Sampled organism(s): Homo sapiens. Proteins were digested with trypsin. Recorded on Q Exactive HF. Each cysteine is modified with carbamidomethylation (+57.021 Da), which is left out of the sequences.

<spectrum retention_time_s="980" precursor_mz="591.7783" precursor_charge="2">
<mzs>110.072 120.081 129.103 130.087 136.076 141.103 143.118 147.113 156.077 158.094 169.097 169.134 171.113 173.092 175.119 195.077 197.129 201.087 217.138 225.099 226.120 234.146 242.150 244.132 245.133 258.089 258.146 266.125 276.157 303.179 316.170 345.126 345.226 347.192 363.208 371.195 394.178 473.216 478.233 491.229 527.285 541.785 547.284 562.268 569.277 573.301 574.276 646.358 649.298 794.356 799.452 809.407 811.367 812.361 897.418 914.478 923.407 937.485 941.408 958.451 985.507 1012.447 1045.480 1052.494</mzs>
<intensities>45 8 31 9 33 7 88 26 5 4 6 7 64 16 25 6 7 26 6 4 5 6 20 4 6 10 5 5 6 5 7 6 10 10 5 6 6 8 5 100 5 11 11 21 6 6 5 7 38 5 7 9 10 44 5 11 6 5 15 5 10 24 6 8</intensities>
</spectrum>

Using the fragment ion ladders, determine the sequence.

For precursor m/z 591.7783 and charge 2+: neutral mass 1181.542 Da.

y series (read from the C-terminus; start 19.018, water plus a proton):
y1 147.113: +128.095 = K
y2 234.146: +87.033 = S
y3 394.178: +160.032 = C(+57.02)
y4 491.229: +97.051 = P
y5 562.268: +71.039 = A
y6 649.298: +87.030 = S
y7 812.361: +163.063 = Y
y8 941.408: +129.047 = E
y9 1012.447: +71.039 = A
Last y ion to MH+: 170.10 = maybe A + V, or G + L/I; order not shown

b ladder, starting at 1.007 for a proton, read from the N-terminus:
b2 171.113: +170.106 = maybe A + V, or G + L/I; order not shown
b3 242.150: +71.037 = A
b4 371.195: +129.045 = E

Reading, N- to C-terminus: [170.106]AEYSAPCSK (unresolved stretches are given as masses).

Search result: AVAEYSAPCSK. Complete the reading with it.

170.106: AV, 170.106 by calculation
Its calculated mass is 1181.539 Da, and the precursor gives 1181.542.

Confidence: very high
Interpreted peaks: 129.10 -> y1-H2O+; 130.09 -> y1-NH3+; 136.08 -> immonium Y; 141.10 -> int. AP-CO; 143.12 -> a2+; 147.11 -> y1+; 169.10 -> int. AP; 171.11 -> b2+; 173.09 -> int. AE-CO; 201.09 -> int. AE; 234.15 -> y2+; 242.15 -> b3+; 258.09 -> int. PC; 345.13 -> int. PCS; 371.20 -> b4+; 394.18 -> y3+; 473.22 -> y4-H2O+; 491.23 -> y4+; 562.27 -> y5+; 649.30 -> y6+; 794.36 -> y7-H2O+; 812.36 -> y7+; 923.41 -> y8-H2O+; 941.41 -> y8+; 1012.45 -> y9+